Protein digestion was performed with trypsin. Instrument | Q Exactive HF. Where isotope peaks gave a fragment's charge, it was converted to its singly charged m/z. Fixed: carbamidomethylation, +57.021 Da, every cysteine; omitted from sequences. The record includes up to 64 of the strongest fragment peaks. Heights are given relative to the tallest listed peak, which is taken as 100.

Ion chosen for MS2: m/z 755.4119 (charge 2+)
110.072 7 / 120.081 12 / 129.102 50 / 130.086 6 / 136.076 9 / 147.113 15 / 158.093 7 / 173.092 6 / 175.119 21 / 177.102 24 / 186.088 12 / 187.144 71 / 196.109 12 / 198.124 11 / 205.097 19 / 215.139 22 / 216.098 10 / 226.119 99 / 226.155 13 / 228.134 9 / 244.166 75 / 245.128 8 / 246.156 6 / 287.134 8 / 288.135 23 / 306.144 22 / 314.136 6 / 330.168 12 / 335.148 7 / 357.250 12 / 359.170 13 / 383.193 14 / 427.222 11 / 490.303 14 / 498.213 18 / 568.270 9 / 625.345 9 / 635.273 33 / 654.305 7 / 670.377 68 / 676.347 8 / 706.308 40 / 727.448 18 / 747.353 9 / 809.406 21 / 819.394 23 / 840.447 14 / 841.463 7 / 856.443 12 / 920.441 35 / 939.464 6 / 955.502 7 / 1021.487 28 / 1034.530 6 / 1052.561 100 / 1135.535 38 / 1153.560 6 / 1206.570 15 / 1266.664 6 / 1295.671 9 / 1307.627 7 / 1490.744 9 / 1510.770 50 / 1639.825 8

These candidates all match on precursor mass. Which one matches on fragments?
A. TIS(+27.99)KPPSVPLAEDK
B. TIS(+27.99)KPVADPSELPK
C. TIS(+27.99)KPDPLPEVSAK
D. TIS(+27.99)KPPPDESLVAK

It's B: TIS(+27.99)KPVADPSELPK.

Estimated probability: 90%
Peak annotations:
147.113	y1+ +K
244.166	y2+ +P
357.250	y3+ +L
670.377	y6+ +PSE
856.443	y8+ +AD
955.502	y9+ +V
1052.561	y10+ +P
1295.671	y12+ +S(+27.99)K
215.139	b2+ +TI
330.168	b3+ +S(+27.99)
840.447	b8+
1266.664	b12+
129.102	y1-H2O+
130.086	y1-NH3+
226.155	y2-H2O+
187.144	a2+
314.136	internal PSE
383.193	internal PVAD
427.222	internal PSEL